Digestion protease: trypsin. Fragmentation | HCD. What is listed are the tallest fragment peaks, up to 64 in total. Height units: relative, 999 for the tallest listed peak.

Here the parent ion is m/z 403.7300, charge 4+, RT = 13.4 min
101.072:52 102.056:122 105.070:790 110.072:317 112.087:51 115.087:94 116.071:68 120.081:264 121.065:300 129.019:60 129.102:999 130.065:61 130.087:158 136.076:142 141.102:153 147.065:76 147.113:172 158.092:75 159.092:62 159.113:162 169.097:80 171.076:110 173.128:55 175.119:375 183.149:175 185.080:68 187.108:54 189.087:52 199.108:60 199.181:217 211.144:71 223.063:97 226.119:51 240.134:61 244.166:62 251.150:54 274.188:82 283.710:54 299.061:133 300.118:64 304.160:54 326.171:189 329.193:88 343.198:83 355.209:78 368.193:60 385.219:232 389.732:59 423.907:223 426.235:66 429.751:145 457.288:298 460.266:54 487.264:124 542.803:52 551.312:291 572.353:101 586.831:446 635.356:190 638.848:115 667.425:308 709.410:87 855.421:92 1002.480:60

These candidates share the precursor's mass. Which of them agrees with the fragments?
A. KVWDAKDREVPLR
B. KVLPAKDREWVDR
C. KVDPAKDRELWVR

Answer: C
Ion matches (b and y): 1 for A, 1 for B and 10 for C.

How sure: confident
Marked peaks: 175.119 (y1), 274.188 (y2), 460.266 (y3), 429.751 (y6(2+)), 487.264 (y7(2+)), 551.312 (y8(2+)), 586.831 (y9(2+)), 635.356 (y10(2+)), 423.907 (y10(3+)), 343.198 (b3), 158.092 (y1-NH3), 542.803 (y8-NH3(2+)), 211.144 (b2-NH3), 326.171 (b3-NH3), 102.056 (imm. E), 112.087 (imm. R-NH3), 159.092 (imm. W)